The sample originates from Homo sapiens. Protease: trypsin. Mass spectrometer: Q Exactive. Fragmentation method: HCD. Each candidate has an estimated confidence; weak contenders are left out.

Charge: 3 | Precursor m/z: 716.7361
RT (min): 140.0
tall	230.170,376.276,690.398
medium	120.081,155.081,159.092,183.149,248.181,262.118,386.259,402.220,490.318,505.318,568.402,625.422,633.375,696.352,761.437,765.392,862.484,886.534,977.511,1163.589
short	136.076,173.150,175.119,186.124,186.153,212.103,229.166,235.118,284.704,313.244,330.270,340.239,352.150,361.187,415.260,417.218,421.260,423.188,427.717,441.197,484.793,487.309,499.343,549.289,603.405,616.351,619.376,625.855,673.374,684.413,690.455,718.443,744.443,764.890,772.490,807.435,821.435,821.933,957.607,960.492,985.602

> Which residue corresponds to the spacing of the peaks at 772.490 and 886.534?
The two peaks differ by 114.044; this matches asparagine (N), residue mass 114.043.

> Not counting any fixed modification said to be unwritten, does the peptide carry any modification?
Yes. Modification list: a TMT 6/10/11-plex tag on K4 and a TMT 6/10/11-plex tag on K15.

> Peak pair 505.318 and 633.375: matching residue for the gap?
The gap is 128.057, which matches glutamine (Q), residue mass 128.059.

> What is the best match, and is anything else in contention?
GPIK(+229.16)FNVWDTAGQEK(+229.16) 99%

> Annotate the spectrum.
{"immonium F": 120.081, "b2+": 155.081, "immonium W": 159.092, "intact tag": 230.170, "int. FN": 262.118, "int. FNV": 361.187, "y1+": 376.276, "b7-NH3++": 484.793, "y2-H2O+": 487.309, "y2+": 505.318, "int. PIK(+229.16)": 568.402, "y3-NH3+": 616.351, "int. K(+229.16)FN": 619.376, "b4+": 625.422, "y3+": 633.375, "y4-NH3+": 673.374, "y4+": 690.398, "int. K(+229.16)FNV": 718.443, "y5+": 761.437, "b5+": 772.490, "y6+": 862.484, "b6+": 886.534, "a7+": 957.607, "y7+": 977.511, "b7+": 985.602, "y8+": 1163.589}

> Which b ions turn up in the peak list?
b2, b4, b5, b6 and b7.

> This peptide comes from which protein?
GTP-binding nuclear protein Ran (RAN, P62826), residues 57 to 71.